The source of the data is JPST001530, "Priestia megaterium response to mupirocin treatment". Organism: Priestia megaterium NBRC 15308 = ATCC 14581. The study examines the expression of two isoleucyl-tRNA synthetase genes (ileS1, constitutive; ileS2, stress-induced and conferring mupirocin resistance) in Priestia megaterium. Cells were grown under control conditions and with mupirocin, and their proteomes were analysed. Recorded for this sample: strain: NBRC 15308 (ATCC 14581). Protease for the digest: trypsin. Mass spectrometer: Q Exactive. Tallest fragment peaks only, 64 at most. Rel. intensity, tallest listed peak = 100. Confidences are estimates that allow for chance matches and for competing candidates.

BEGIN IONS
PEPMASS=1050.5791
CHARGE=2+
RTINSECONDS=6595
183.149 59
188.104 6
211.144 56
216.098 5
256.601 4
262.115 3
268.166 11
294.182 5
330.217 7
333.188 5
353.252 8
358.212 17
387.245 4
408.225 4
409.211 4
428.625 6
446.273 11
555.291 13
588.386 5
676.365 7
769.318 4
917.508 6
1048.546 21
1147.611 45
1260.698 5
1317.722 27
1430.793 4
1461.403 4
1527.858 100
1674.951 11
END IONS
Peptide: NTPLFPIGIVMQLTELSAR (very high, 99%)
Formula: C95H158N24O27S | Calculated mass: 2099.1449 Da | Precursor mass error: -0.6 ppm | Bonds covered: 11 of 18 | Source protein: HTH-type transcriptional regulator glnR (glnR, A0A0B6AFC7) | Position in protein: 8-26 | Taxon: Priestia megaterium
Identified fragments:
1527.858,y14+
183.149,int PL-CO
211.144,int PL
1147.611,y10+
1317.722,y12+
1048.546,y9+
358.212,int PLF
555.291,b5-H2O+
268.166,int PIG
446.273,y4+
676.365,y6+
917.508,y8+
188.104,a2+
216.098,b2+
333.188,y3+
1260.698,y11+
408.225,b4-H2O+
1430.793,y13+
409.211,b4-NH3+